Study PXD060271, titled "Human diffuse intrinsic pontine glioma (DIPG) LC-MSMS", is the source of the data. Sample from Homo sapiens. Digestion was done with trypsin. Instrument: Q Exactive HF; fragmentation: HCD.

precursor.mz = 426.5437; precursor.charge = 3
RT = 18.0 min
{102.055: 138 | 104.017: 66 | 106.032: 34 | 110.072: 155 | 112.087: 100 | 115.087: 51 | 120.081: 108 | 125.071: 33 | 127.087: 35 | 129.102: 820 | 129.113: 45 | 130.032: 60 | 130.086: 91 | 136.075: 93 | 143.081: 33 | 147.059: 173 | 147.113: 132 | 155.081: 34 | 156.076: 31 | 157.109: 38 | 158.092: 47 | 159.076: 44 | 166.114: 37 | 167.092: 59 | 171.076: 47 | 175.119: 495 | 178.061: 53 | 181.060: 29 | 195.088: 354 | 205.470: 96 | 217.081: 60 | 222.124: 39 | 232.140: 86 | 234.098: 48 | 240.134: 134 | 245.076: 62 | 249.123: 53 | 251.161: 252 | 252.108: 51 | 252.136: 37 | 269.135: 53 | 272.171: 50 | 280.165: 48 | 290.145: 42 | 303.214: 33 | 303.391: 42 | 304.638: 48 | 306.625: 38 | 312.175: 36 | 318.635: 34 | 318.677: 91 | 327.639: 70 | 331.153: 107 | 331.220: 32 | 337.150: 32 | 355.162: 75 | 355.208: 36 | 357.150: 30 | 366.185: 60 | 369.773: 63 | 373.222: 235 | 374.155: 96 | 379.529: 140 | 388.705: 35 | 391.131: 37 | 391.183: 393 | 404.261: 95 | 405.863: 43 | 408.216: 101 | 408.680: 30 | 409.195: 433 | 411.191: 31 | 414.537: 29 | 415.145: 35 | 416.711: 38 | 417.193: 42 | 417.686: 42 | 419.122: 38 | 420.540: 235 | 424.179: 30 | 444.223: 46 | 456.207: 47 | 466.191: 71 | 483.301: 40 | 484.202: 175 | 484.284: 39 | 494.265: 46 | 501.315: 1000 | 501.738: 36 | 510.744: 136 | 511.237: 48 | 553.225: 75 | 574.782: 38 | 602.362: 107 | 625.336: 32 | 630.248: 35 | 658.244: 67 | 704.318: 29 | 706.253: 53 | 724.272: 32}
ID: EKDEC(+71.04)TPTRK
Reliability: 90%
Close rivals: nothing close
Chemical formula: C51H88N16O20S
Share of listed intensity explained: 40%
Backbone bonds with an ion: 7 of 9
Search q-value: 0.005
Protein match: U2 snRNP-associated SURP motif-containing protein (U2SURP, O15042)
Residues: 914-923
Observed mass: 1276.609 Da
Marked peaks:
501.32	y4
129.10	y1-H2O
251.16	y4++
420.54	prec-H2O+++
484.20	b4-H2O
102.06	a1
510.74	y8++
240.13	b2-H2O
147.11	y1
602.36	y5
112.09	Imm-R-NH3
404.26	y3
130.09	y1-NH3
355.16	b3-H2O
658.24	b5-H2O
444.22	y7-H2O++
129.11	Imm-R
483.30	y4-H2O
484.28	y4-NH3
419.12	int DEC(+71.04)
355.21	int PTR
501.74	y8-H2O++
388.71	y6++
303.21	y2